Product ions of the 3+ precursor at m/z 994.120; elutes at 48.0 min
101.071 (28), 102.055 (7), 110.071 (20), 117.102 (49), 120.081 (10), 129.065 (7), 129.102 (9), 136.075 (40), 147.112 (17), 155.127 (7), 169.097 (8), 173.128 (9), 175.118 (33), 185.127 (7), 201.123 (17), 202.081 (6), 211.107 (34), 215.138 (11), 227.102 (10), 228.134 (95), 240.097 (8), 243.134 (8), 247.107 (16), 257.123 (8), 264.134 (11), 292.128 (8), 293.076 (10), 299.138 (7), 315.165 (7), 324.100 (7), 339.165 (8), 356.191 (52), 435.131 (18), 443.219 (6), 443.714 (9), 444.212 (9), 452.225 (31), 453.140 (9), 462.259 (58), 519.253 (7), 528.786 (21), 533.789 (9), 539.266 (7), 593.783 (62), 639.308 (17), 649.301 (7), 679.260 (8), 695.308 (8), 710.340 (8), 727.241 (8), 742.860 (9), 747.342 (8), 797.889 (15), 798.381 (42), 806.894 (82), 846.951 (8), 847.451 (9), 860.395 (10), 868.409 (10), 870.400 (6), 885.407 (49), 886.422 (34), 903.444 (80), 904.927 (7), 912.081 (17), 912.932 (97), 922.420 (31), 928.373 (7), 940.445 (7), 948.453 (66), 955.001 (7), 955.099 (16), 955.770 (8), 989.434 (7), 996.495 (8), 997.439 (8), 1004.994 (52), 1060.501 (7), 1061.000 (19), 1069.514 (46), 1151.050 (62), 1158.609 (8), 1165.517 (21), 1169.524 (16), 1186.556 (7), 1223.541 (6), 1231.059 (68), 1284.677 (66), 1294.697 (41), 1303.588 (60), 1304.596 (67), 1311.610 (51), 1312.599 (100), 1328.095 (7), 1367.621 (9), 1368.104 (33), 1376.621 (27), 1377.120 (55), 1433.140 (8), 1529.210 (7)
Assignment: VQQYC[Carbamidomethyl]YELAPDQGLQPADQPTDMRR via the M+1 peak
Certainty: high, 90%
Modifications: carbamidomethylation on C5
Matched intensity: 67%
Protein: Protein lin-9 homolog (LIN9, Q5TKA1)
Protein's organism: Homo sapiens
Observed mass: 2979.338 Da (M+1 peak)
Order not fixed by the main ion series: V1-Q2, P10-D11, G13-Q15, P16-D18, Q19-D22, M23-R24
What each peak is: 101.071 is immonium Q | 102.055 is immonium E | 136.075 is immonium Y | 169.097 is int AP | 175.118 is y1 | 185.127 is int LA | 211.107 is b2-NH3 | 215.138 is int EL-CO | 228.134 is b2 | 243.134 is int EL | 257.123 is int QQ | 264.134 is int QY-CO | 292.128 is int QY | 324.100 is int YC[Carbamidomethyl] | 339.165 is b3-NH3 | 356.191 is b3 | 435.131 is int C[Carbamidomethyl]YE-H2O | 443.219 is y7-H2O^2 | 443.714 is y7-NH3^2 | 444.212 is y7-NH3^2 M+1 | 452.225 is y7^2 | 453.140 is int C[Carbamidomethyl]YE | 462.259 is y3 | 519.253 is b4 | 593.783 is y10^2 | 639.308 is int PDQGLQ | 649.301 is y11-NH3^2 | 742.860 is y13^2 | 797.889 is y14-H2O^2 | 798.381 is y14-NH3^2 | 806.894 is y14^2 | 886.422 is y7-NH3 | 903.444 is y7 | 912.932 is y16^2 | 948.453 is y17^2 | 1004.994 is y18^2 | 1060.501 is y19-H2O^2 | 1061.000 is y19-NH3^2 | 1069.514 is y19^2 | 1151.050 is y20^2 | 1169.524 is y10-NH3 | 1186.556 is y10 | 1231.059 is y21^2 | 1303.588 is y22-H2O^2 | 1312.599 is y22^2 | 1368.104 is y23-NH3^2 | 1376.621 is y23^2 | 1377.120 is y23^2 M+1

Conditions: Taxon: Homo sapiens. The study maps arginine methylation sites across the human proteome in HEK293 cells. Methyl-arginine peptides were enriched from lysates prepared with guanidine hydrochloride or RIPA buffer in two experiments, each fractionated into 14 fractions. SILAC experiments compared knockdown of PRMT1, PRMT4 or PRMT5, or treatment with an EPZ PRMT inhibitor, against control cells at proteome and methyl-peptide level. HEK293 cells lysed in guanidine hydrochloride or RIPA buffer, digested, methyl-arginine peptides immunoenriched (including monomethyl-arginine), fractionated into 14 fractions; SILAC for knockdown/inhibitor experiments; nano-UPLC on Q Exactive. Recorded for this sample: strain: HEK293; material: cells; extract: total proteome; method: SILAC labelling; fraction: 06. The peptides result from digestion with trypsin. Method used for fragmentation: HCD.